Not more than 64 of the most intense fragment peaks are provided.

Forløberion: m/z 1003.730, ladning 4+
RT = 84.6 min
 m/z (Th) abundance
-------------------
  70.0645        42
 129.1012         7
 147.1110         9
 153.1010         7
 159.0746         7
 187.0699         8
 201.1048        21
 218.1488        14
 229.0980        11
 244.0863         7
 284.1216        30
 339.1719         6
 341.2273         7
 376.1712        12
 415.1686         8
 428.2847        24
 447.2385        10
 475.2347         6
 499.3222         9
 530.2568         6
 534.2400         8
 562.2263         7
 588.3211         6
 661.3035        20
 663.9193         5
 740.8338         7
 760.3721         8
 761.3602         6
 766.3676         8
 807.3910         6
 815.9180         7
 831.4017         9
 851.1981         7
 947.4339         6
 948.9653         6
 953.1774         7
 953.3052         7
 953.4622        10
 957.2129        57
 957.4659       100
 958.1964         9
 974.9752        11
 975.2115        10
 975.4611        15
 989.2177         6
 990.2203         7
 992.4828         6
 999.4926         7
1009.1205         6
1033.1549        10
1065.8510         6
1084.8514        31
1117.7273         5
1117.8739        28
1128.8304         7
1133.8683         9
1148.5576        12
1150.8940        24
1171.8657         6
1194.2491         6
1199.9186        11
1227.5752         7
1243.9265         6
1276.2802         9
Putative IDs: {"DAPMFVVGVNEHEYKPELDIVSNASC[+57.0215]TTNC[+57.0215]LAPLAK with a sodium ion in place of a proton (+21.982 Da) (unlocalised)": "40%", "something else": "60%"}
Annotated peaks:
70.06	immonium P
129.10	y(1)-H2O
147.11	y(1)
159.07	a(2)
187.07	b(2)
218.15	y(2)
284.12	b(3)
376.17	int(PMF)
415.17	b(4)
428.28	y(4)
475.23	int(PMFV)
499.32	y(5)
534.24	a(5)
562.23	b(5)
661.30	b(6)
760.37	b(7)
831.40	b(22)^3+
957.21	y(34)^4+
957.47	y(34)^4+ isotope
974.98	y(35)^4+
975.46	b(26)^3+
1009.12	b(27)^3+
1065.85	y(28)^3+
1084.85	y(29)^3+
1117.87	y(30)^3+
1148.56	y(21)^2+
1150.89	y(31)^3+
1171.87	b(31)^3+
1199.92	y(32)^3+

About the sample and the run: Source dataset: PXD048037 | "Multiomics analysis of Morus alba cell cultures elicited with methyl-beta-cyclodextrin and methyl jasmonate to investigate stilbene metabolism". This one is from Morus alba. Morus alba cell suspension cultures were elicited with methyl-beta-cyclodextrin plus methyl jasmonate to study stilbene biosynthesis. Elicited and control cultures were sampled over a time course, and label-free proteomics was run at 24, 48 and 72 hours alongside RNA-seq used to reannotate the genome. The sample: material: suspension culture cells; extract: total protein, phenol extraction, tryptic digest; time: 72 h. Cleavage enzyme: trypsin. Mass spectrometer: 6550 iFunnel Q-TOF LC/MS. Fragmentation method: CID.